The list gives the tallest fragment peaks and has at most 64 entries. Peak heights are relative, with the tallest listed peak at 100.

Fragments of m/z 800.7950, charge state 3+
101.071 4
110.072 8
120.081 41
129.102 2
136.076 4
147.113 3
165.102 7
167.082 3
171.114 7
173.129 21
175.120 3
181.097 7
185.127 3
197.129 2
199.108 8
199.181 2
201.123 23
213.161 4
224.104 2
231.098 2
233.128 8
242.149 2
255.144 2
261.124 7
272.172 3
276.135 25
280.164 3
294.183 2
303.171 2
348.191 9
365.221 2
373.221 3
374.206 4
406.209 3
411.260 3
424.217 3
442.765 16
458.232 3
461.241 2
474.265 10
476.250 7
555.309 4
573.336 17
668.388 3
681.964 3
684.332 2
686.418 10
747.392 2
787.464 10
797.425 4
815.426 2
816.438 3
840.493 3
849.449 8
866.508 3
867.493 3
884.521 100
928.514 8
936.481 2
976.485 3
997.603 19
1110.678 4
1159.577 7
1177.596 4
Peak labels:
| m/z | ion |
|---|---|
| 175.120 | y1 +R |
| 272.172 | y2 +P |
| 373.221 | y3 +T |
| 474.265 | y4 +T |
| 573.336 | y5 +V |
| 686.418 | y6 +I |
| 787.464 | y7 +T |
| 884.521 | y8 +P |
| 442.765 | y8(2+) |
| 997.603 | y9 +L |
| 1110.678 | y10 +L |
| 201.123 | b2 +SI |
| 348.191 | b3 +F |
| 476.250 | b4 +Q |
| 849.449 | b7 +PYI |
| 936.481 | b8 +S |
| 1177.596 | b11 +GPS |
| 255.144 | y2-NH3 |
| 866.508 | y8-H2O |
| 867.493 | y8-NH3 |
| 976.485 | b9-NH3 |
| 1159.577 | b11-H2O |
| 173.129 | a2 |
| 171.114 | int. PT-CO |
| 181.097 | int. PT-H2O |
| 199.108 | int. PT |
| 213.161 | int. IV |
| 233.128 | int. PY-CO |
| 261.124 | int. PY |
| 276.135 | int. FQ |
| 374.206 | int. PYI |
| 411.260 | int. PSLL |
| 461.241 | int. PYIS |
| 101.071 | Imm-Q |
| 120.081 | Imm-F |
| 136.076 | Imm-Y |
Putative IDs:
- SIFQPYISGPSLLLPTIVTTPR | firm, 99%
Modified residues: none | Elemental formula: C113H182N26O31 | Monoisotopic mass: 2399.3464 Da | Precursor error: +7.0 ppm | Intensity explained: 82% | Protein match: Cullin-9 (CUL9, Q8IWT3) | Precursor neutral mass: 2399.363 Da | Order taken from the database: S1-I2, P5-I7, G9-S11

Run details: Source species: Homo sapiens. Conditions of this sample: material: formalin-fixed paraffin-embedded tumor tissue; clinical group: diffuse large B-cell lymphoma; mixed: patient tumor and super-SILAC cell line standard; extract: tryptic peptides, strong anion exchange fractionation. Protease used: trypsin. How were the ions fragmented? By HCD.